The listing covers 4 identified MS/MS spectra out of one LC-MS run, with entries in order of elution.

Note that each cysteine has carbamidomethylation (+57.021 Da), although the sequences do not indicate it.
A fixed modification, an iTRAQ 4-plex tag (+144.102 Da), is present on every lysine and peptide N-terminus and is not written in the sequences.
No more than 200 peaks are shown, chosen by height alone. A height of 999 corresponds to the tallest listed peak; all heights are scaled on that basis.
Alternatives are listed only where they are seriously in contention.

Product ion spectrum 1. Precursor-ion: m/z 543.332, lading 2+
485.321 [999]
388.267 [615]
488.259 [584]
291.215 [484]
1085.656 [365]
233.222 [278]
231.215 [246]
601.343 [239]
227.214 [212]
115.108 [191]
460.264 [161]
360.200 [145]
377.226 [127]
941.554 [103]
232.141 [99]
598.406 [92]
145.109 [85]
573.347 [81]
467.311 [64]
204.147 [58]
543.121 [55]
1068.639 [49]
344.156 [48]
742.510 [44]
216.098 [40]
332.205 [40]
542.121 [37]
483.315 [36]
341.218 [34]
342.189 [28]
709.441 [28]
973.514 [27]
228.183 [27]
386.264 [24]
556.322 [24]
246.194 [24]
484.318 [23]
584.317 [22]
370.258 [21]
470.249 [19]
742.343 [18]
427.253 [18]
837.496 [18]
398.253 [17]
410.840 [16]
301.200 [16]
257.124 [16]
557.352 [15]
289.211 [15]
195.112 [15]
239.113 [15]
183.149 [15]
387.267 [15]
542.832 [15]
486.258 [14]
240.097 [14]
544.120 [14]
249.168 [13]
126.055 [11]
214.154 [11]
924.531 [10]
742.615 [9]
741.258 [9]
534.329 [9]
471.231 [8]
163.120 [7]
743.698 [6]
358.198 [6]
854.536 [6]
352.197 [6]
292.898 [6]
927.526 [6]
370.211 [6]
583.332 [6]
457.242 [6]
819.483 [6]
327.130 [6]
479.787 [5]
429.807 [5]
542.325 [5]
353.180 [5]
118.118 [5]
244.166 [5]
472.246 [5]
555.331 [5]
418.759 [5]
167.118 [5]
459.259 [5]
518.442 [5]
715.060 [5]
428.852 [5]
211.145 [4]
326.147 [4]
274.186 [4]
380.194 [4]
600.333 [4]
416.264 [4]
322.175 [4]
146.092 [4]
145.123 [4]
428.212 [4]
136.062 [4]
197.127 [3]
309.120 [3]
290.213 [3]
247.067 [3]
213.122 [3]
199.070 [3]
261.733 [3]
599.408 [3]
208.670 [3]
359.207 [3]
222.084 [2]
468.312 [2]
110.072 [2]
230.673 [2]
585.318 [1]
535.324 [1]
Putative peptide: SQQLPPK
Confidence: secure
PTMs: only the fixed ones
Calculated monoisotopic mass: 1084.6484 Da
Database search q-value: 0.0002
Protein: Small ribosomal subunit protein bS21 (rpsU, Q5F506)
Protein's organism: Neisseria gonorrhoeae
Order not fixed by the main ion series: none
Annotated peaks:
- 115.108: reporter
- 145.109: tag ion
- 167.118: int(PP-CO)
- 183.149: int(LP-CO)
- 195.112: int(PP)
- 204.147: a1
- 211.145: int(LP)
- 232.141: b1
- 257.124: int(QQ)
- 274.186: y1-NH3
- 291.215: y1
- 332.205: a2
- 342.189: b2-H2O
- 360.200: b2
- 370.211: int(QQL)
- 370.258: y2-H2O
- 388.267: y2
- 460.264: a3
- 467.311: y3-H2O
- 468.312: y3-H2O isotope
- 470.249: b3-H2O
- 471.231: b3-NH3
- 485.321: y3
- 488.259: b3
- 534.329: precursor-H2O++
- 573.347: a4
- 583.332: b4-H2O
- 584.317: b4-NH3
- 585.318: b4-NH3 isotope
- 598.406: y4
- 599.408: y4 isotope
- 601.343: b4
- 709.441: y5-NH3
- 837.496: y6-NH3
- 1085.656: precursor

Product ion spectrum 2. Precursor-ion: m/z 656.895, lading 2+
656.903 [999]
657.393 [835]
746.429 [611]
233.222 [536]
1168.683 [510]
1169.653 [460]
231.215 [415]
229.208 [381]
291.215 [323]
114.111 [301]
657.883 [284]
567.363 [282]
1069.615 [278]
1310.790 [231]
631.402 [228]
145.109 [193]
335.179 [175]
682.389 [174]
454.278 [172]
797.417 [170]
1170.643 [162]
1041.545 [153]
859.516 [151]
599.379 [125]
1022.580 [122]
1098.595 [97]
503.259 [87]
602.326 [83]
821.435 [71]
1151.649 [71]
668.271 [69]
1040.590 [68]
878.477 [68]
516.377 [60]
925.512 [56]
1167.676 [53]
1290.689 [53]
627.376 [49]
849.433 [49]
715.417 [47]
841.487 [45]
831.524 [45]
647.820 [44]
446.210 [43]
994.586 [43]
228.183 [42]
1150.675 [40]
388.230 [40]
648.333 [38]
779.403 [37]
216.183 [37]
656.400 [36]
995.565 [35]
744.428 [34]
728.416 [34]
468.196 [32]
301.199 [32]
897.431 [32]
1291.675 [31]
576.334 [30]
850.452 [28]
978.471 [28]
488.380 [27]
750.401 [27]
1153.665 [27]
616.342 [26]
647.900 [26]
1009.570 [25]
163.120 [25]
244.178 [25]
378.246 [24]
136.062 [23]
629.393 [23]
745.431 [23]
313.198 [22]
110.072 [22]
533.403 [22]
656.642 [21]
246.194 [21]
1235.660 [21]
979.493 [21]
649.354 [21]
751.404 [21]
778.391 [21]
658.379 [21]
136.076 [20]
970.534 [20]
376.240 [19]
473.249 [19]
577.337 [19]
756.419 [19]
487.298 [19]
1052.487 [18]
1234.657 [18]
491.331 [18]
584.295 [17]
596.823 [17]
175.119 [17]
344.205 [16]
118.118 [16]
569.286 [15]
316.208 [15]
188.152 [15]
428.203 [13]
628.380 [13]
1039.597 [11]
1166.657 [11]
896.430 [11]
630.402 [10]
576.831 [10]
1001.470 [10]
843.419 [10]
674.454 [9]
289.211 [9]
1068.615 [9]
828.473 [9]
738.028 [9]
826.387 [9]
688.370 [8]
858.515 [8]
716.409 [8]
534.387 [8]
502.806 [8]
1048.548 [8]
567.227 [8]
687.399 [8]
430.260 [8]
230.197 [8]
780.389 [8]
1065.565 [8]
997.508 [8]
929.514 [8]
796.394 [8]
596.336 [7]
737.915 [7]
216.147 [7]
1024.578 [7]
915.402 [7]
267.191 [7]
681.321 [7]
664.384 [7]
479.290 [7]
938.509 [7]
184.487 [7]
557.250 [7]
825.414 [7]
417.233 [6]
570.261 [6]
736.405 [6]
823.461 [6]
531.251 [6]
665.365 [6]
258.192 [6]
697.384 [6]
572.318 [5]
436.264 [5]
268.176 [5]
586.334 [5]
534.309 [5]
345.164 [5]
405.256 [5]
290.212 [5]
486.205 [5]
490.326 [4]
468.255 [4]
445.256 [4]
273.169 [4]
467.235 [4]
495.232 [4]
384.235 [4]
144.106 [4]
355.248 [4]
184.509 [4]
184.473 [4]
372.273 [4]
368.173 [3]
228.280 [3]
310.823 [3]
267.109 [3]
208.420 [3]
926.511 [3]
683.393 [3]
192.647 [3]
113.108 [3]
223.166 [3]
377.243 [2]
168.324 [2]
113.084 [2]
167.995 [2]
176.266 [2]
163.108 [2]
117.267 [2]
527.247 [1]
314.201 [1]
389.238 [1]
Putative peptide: VKDDLYK
Confidence: secure
PTMs: only the fixed ones
Calculated monoisotopic mass: 1311.7764 Da
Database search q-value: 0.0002
Order not fixed by the main ion series: none
Annotated peaks:
- 114.111: reporter
- 136.076: imm(Y)
- 145.109: tag ion
- 216.183: a1
- 244.178: b1
- 291.215: y1
- 430.260: b5++
- 454.278: y2
- 488.380: a2
- 503.259: int(KDD)
- 516.377: b2
- 567.363: y3
- 616.342: int(KDDL)
- 631.402: b3
- 664.384: y4-H2O
- 665.365: y4-NH3
- 682.389: y4
- 683.393: y4 isotope
- 728.416: b4-H2O
- 746.429: b4
- 779.403: y5-H2O
- 780.389: y5-NH3
- 797.417: y5
- 831.524: a5
- 859.516: b5
- 994.586: a6
- 1022.580: b6
- 1069.615: y6

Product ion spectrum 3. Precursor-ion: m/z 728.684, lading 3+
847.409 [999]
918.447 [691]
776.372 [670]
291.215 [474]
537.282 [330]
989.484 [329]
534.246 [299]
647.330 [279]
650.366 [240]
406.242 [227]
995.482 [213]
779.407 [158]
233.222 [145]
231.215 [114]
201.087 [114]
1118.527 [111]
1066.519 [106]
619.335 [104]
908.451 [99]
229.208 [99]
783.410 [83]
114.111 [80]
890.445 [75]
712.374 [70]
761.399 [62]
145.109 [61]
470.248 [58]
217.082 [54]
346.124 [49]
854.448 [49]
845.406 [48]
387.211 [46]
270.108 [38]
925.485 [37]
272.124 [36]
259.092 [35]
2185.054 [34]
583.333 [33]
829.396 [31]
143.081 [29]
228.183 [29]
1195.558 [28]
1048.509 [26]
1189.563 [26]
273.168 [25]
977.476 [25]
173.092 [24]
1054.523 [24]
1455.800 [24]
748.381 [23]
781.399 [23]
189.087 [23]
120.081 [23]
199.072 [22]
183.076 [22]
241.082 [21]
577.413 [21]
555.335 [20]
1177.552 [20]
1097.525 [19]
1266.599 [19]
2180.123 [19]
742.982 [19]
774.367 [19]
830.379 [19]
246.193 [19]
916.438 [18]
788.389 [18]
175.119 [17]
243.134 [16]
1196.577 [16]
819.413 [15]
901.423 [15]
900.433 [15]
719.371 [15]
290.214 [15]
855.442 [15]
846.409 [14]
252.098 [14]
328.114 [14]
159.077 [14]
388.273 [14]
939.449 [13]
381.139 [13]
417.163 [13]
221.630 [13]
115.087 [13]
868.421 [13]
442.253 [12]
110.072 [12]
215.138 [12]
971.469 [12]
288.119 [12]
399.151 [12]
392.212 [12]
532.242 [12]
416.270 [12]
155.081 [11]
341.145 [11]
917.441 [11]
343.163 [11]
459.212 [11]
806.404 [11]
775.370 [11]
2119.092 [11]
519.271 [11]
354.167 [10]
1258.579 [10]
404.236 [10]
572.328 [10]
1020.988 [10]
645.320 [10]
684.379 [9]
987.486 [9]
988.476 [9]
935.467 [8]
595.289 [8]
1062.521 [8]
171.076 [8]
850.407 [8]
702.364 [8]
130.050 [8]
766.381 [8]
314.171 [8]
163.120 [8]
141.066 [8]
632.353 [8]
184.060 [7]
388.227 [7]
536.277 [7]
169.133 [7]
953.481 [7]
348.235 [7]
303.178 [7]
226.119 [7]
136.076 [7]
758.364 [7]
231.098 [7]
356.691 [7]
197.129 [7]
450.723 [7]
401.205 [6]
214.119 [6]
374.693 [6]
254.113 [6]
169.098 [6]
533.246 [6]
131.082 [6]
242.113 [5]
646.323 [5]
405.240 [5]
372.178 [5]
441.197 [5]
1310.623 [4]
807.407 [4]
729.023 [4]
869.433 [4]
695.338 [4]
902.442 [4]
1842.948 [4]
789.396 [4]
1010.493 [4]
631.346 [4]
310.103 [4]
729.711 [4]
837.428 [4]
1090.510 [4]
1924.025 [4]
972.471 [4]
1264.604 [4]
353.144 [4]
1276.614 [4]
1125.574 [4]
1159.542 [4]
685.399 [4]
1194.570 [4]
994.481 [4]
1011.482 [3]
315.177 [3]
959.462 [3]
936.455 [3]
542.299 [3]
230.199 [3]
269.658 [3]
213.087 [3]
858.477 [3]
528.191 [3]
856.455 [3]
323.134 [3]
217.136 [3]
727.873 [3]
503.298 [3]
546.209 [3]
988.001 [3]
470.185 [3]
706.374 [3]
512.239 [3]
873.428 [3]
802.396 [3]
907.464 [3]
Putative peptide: QNM[+15.9949]IEAAAEASEELMDK
Confidence: secure
PTMs: oxidation on M3
Calculated monoisotopic mass: 2183.0330 Da
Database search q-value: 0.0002
Protein: Elongation factor G (fusA, Q5F5S3)
Protein's organism: Neisseria gonorrhoeae
Order not fixed by the main ion series: none
Annotated peaks:
- 114.111: reporter
- 115.087: int(AA-CO)
- 131.082: int(AS-CO)
- 141.066: int(AS-H2O)
- 143.081: int(AA)
- 145.109: tag ion
- 159.077: int(AS)
- 173.092: int(EA-CO)
- 183.076: int(EA-H2O)
- 189.087: int(SE-CO)
- 199.072: int(SE-H2O)
- 201.087: int(EA)
- 214.119: int(AAA)
- 215.138: int(IE-CO)
- 217.082: int(SE)
- 231.098: int(EE-CO)
- 241.082: int(EE-H2O)
- 243.134: int(IE)
- 254.113: int(EAA-H2O)
- 259.092: int(EE)
- 270.108: int(EAS-H2O)
- 272.124: int(EAA)
- 273.168: b1
- 288.119: int(EAS)
- 291.215: y1
- 314.171: int(IEA)
- 315.177: int(IEA) isotope
- 328.114: int(SEE-H2O)
- 343.163: int(EAAA)
- 346.124: int(SEE)
- 354.167: int(EEL-H2O)
- 372.178: int(EEL)
- 387.211: b2
- 388.227: y2-H2O
- 406.242: y2
- 417.163: int(EASE)
- 459.212: int(SEEL)
- 470.248: b3-CH4SO
- 519.271: y3-H2O
- 534.246: b3
- 537.282: y3
- 583.333: b4-CH4SO
- 619.335: a4
- 632.353: y4-H2O
- 647.330: b4
- 650.366: y4
- 712.374: b5-CH4SO
- 748.381: a5
- 758.364: b5-H2O
- 761.399: y5-H2O
- 776.372: b5
- 779.407: y5
- 783.410: b6-CH4SO
- 819.413: a6
- 829.396: b6-H2O
- 830.379: b6-NH3
- 847.409: b6
- 854.448: b7-CH4SO
- 890.445: y6-H2O
- 900.433: b7-H2O
- 901.423: b7-NH3
- 908.451: y6
- 918.447: b7
- 925.485: b8-CH4SO
- 971.469: b8-H2O
- 972.471: b8-H2O isotope
- 977.476: y7-H2O
- 989.484: b8
- 995.482: y7
- 1048.509: y8-H2O
- 1054.523: b9-CH4SO
- 1066.519: y8
- 1118.527: b9
- 1177.552: y9-H2O
- 1189.563: b10
- 1195.558: y9
- 1258.579: b11-H2O
- 1266.599: y10

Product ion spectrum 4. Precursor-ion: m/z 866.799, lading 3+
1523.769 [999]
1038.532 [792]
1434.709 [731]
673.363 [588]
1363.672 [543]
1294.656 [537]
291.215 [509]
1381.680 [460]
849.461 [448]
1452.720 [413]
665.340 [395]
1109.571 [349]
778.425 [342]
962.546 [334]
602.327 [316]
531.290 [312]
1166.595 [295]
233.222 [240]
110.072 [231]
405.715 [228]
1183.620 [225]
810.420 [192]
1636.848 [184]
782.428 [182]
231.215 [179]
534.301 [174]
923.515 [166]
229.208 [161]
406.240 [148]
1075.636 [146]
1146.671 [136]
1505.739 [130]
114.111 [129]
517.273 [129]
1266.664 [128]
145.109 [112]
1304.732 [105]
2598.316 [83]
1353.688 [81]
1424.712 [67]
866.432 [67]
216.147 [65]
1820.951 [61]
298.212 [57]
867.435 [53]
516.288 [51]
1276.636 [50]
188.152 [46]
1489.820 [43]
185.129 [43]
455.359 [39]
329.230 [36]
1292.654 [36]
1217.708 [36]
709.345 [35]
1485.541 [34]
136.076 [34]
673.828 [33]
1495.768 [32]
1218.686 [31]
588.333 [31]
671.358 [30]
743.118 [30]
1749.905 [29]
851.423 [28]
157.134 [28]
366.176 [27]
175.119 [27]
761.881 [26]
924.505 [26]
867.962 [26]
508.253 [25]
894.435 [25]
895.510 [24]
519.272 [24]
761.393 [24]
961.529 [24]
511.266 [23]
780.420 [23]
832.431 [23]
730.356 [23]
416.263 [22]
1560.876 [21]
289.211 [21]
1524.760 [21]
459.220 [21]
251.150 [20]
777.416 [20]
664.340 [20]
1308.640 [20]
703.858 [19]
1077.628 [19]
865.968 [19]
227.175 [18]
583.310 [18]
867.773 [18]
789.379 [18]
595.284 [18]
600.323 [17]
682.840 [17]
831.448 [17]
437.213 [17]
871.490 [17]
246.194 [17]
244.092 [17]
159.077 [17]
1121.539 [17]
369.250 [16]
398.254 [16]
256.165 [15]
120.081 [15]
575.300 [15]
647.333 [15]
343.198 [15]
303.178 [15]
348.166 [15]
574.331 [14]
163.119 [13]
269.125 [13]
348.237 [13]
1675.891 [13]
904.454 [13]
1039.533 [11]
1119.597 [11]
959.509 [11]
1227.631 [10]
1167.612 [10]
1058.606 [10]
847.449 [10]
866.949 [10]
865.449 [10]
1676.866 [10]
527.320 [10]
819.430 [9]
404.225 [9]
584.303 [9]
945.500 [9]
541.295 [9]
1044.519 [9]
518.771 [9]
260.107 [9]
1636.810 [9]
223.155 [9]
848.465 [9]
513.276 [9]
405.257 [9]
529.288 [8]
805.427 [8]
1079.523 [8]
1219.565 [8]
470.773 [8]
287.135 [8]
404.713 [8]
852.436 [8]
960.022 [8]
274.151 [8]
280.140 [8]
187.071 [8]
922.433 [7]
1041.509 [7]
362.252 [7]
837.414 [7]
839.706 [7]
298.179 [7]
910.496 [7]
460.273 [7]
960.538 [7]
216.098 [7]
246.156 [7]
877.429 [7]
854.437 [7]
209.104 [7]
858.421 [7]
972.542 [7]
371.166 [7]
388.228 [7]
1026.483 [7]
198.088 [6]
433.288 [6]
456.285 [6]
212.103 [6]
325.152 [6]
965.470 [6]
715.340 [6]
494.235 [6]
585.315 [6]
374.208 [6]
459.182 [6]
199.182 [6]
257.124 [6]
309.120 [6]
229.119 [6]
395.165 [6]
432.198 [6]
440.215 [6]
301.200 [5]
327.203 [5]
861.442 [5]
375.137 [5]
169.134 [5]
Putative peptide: ALSDAAHLDAGQSAALLALMQDK
Confidence: secure
PTMs: only the fixed ones
Calculated monoisotopic mass: 2597.3727 Da
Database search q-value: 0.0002
Protein: ATP phosphoribosyltransferase regulatory subunit (hisZ, Q5F9J6)
Protein's organism: Neisseria gonorrhoeae
Order not fixed by the main ion series: none
Annotated peaks:
- 110.072: imm(H)
- 114.111: reporter
- 145.109: tag ion
- 157.134: int(AL-CO)
- 159.077: int(SA)
- 185.129: int(AL)
- 187.071: int(DA)
- 188.152: a1
- 198.088: int(QS-H2O)
- 199.182: int(LL-CO)
- 209.104: int(AH)
- 216.098: int(QS)
- 216.147: b1
- 223.155: int(HL-CO)
- 227.175: int(LL)
- 229.119: int(LD)
- 244.092: int(QD)
- 251.150: int(HL)
- 256.165: int(AAL)
- 257.124: int(AGQ)
- 260.107: int(MQ)
- 269.125: int(QSA-H2O)
- 280.140: int(AAH)
- 287.135: int(QSA)
- 291.215: y1
- 298.212: int(ALL)
- 329.230: b2
- 343.198: int(SAAL)
- 366.176: int(HLD)
- 369.250: int(AALL)
- 388.228: y2-H2O
- 395.165: int(DAAH)
- 398.254: b3-H2O
- 405.715: b7++
- 406.240: y2
- 416.263: b3
- 437.213: int(AHLD)
- 513.276: b4-H2O
- 516.288: y3-H2O
- 517.273: y3-NH3
- 531.290: b4
- 534.301: y3
- 574.331: a5
- 602.327: b5
- 647.333: y4-H2O
- 665.340: y4
- 673.363: b6
- 682.840: b13-NH3++
- 761.393: y5-NH3
- 778.425: y5
- 782.428: a7
- 810.420: b7
- 831.448: y6-H2O
- 832.431: y6-NH3
- 849.461: y6
- 895.510: a8
- 923.515: b8
- 962.546: y7
- 1038.532: b9
- 1039.533: b9 isotope
- 1058.606: y8-NH3
- 1075.636: y8
- 1109.571: b10
- 1146.671: y9
- 1166.595: b11
- 1183.620: y22-NH3++
- 1217.708: y10
- 1266.664: a12
- 1276.636: b12-H2O
- 1294.656: b12
- 1304.732: y11
- 1353.688: a13
- 1363.672: b13-H2O
- 1381.680: b13
- 1434.709: b14-H2O
- 1452.720: b14
- 1489.820: y13
- 1495.768: a15
- 1505.739: b15-H2O
- 1523.769: b15
- 1524.760: b15 isotope
- 1636.848: b16
- 1675.891: y15
- 1820.951: b18

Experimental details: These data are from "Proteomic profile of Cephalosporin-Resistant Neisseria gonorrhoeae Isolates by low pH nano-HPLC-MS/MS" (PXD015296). The sample under study is from Neisseria gonorrhoeae. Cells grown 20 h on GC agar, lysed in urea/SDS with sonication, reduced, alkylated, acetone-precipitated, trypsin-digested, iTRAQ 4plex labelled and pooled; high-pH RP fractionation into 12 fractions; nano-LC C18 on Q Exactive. Protein cleavage by trypsin. Run on Q Exactive.